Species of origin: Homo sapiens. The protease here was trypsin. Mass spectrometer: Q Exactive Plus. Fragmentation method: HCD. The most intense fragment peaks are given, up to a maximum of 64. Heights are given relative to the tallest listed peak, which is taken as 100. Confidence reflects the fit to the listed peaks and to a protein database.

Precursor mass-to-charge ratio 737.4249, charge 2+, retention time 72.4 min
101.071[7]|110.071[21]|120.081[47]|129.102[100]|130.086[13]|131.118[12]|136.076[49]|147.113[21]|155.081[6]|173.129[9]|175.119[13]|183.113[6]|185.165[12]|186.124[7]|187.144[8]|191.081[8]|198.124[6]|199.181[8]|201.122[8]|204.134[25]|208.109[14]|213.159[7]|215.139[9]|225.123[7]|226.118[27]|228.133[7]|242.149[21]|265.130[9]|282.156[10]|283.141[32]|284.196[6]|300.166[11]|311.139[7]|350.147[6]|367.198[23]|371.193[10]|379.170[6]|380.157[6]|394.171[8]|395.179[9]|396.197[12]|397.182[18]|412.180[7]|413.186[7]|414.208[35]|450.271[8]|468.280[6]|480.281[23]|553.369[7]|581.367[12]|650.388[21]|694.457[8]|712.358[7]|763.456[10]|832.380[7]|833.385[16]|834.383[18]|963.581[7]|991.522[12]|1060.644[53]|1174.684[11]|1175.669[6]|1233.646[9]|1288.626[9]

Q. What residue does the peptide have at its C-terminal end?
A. The residue is lysine (K).

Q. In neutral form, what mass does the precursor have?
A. A neutral mass of 1472.835 Da follows from (m/z − 1.00728) × 2.

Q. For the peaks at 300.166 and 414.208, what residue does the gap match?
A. That is a gap of 114.042, so it matches asparagine (N) (residue mass 114.043).

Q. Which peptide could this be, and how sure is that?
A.
1. GNKNPSLLGILYGK (prob. 99%)

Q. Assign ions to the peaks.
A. 147.113 [y1], 204.134 [y2], 367.198 [y3], 480.281 [y4], 650.388 [y6], 963.581 [y9], 1060.644 [y10], 1174.684 [y11], 300.166 [b3], 414.208 [b4], 129.102 [y1-18], 130.086 [y1-17], 186.124 [y2-18], 282.156 [b3-18], 283.141 [b3-17], 396.197 [b4-18], 397.182 [b4-17], 284.196 [int(LLG)], 468.280 [int(PSLLG)], 581.367 [int(PSLLGI)], 136.076 [imm Y]